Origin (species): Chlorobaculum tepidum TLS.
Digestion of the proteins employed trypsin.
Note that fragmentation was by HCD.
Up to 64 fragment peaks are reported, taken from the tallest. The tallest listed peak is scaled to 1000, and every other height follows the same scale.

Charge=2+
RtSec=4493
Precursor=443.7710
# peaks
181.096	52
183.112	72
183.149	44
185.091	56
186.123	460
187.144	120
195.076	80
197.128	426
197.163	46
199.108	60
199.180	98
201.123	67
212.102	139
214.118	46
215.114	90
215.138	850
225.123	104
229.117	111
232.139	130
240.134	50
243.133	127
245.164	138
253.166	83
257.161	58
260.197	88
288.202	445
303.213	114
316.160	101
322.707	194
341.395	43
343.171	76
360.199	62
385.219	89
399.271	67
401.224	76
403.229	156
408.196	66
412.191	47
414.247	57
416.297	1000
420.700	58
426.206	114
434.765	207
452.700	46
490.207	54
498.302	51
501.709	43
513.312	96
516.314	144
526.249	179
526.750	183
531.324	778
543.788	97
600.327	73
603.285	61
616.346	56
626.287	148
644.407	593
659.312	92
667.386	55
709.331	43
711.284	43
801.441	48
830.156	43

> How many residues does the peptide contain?
Residues: 7.

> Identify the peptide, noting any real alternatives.
ELLDIRK
Certainty: high

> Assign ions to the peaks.
201.12 is internal LD-CO, 215.14 is a(2), 225.12 is b(2)-H2O, 229.12 is internal LD, 243.13 is b(2), 257.16 is y(4)-H2O++, 303.21 is y(2), 322.71 is y(5)++, 385.22 is internal DIR, 399.27 is y(3)-NH3, 416.30 is y(3), 434.77 is prec-H2O++, 498.30 is internal LDIR, 513.31 is y(4)-H2O, 531.32 is y(4), 644.41 is y(5)

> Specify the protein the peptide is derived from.
Polyphosphate kinase-2-related domain-containing protein (CT1082, Q8KDG8), residues 279 to 285.

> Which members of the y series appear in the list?
y2, y3, y4 and y5.

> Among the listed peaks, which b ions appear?
b2.